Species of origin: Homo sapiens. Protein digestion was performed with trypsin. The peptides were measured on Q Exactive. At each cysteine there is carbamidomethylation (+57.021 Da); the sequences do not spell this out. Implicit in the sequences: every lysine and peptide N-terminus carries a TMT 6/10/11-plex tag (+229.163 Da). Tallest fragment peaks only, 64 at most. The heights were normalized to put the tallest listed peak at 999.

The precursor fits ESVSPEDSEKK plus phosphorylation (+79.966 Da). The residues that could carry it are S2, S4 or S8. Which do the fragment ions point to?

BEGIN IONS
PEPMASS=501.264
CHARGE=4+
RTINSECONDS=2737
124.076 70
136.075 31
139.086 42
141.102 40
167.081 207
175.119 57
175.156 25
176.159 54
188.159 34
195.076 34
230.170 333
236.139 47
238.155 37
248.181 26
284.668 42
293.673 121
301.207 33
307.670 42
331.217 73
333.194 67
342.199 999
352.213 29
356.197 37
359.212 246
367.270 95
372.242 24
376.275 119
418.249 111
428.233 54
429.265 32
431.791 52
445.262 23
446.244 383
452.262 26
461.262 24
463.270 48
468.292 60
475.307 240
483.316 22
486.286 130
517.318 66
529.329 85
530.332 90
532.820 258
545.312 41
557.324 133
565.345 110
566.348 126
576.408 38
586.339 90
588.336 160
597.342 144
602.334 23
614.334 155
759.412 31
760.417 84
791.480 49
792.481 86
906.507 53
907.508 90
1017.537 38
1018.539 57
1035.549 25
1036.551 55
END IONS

Looking at b2 at 446.244 and b3 at 545.312, the match is with S4, not with S2. Take y4++ at 475.307, y5++ at 532.820 and y6++ at 597.342: this evidence fits S4 and not S8. The modification lies on S4, hence ESVS(ph)PEDSEKK.

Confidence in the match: 0.99
Ions assigned:
whole tag: 230.170
a1: 331.217
b1: 359.212
y2++: 367.270
y1: 376.275
a2: 418.249
b2-H2O: 428.233
y3++: 431.791
b2: 446.244
y4++: 475.307
a3: 517.318
y5++: 532.820
b3: 545.312
y6-H2O++: 588.336
y6++: 597.342
b4-H3PO4: 614.334